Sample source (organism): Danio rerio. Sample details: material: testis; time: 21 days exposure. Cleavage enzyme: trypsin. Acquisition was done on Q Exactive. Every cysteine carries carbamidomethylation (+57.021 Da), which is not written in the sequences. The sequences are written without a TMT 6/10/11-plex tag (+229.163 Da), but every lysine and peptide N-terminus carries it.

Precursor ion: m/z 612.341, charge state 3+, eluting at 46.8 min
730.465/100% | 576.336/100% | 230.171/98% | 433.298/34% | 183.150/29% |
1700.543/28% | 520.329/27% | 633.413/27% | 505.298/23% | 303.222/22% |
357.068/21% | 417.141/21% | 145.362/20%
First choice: FQALCAGQPLSGK
Assignment confidence: 0.99
Formula: C76[13C]8H137N19[15N]2O22S
Theoretical neutral mass: 1834.0177 Da
Matched intensity: 74%
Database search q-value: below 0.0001
Protein match: Tudor domain-containing protein 1 (tdrd1, Q58EK5)
Residues: 760-772
Residues whose order the peaks leave open: F1-Q2, L4-Q8, G12-K13
Annotation:
230.17 cleaved tag
433.30 y2
505.30 b2
520.33 y3
576.34 b3
633.41 y4
730.47 y5